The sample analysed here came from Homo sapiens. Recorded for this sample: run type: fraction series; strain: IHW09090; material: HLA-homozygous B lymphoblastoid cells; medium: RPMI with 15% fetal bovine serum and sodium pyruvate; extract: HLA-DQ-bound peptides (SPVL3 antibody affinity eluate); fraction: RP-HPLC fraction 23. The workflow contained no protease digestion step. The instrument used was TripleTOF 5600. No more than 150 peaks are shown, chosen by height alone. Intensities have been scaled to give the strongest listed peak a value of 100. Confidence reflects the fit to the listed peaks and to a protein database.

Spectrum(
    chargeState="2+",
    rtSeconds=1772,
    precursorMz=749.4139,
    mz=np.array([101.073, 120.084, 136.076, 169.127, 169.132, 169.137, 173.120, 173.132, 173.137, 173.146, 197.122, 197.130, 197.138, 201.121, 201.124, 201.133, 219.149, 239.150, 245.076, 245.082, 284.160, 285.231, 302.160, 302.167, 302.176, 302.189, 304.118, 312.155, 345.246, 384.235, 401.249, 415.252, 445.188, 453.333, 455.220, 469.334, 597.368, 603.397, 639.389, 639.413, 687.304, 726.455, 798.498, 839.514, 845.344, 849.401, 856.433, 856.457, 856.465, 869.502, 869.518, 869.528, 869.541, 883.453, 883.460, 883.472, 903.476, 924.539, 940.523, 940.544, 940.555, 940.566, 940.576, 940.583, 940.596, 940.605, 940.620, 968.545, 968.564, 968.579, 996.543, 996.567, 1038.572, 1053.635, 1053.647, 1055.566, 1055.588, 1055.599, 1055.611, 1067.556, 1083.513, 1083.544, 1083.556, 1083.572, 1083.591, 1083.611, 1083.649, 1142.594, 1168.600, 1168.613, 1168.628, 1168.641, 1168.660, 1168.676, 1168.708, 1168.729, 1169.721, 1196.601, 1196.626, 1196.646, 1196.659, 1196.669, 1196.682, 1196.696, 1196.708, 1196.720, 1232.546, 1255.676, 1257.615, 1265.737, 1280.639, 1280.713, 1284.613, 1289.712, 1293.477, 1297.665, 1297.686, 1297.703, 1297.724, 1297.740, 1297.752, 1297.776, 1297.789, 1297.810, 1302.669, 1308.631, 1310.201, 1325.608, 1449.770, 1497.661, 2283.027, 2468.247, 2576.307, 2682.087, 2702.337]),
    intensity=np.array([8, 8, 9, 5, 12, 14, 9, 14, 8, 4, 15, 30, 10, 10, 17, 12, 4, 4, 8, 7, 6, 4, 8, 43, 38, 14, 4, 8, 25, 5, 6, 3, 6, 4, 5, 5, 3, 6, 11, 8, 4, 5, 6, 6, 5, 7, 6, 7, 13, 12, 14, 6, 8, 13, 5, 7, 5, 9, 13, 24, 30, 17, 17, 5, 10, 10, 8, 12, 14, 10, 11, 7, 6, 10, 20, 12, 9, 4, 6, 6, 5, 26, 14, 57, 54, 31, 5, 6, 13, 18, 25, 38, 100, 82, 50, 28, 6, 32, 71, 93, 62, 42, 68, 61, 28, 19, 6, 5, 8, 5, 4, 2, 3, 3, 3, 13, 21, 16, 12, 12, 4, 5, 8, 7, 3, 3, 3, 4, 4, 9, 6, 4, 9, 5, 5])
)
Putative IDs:
  TVEDIAARLNIPVS, confident
Modified residues: none | Molecular formula: C65H112N18O22 | Error: -4.4 ppm | Cleavages seen: 9 of 13 | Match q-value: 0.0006 | Order taken from the database: T1-V2, L9-N10, P12-S14
Fragment matches:
| m/z | ion |
|---|---|
| 201.12 | b2 |
| 284.16 | y3-H2O |
| 302.17 | y3 |
| 312.16 | b3-H2O |
| 415.25 | y4 |
| 445.19 | b4 |
| 798.50 | y7 |
| 856.46 | b8 |
| 869.52 | y8 |
| 940.56 | y9 |
| 1053.65 | y10 |
| 1055.59 | a10 |
| 1083.57 | b10 |
| 1168.66 | a11 |
| 1168.68 | y11 |
| 1196.66 | b11 |
| 1297.70 | y12 |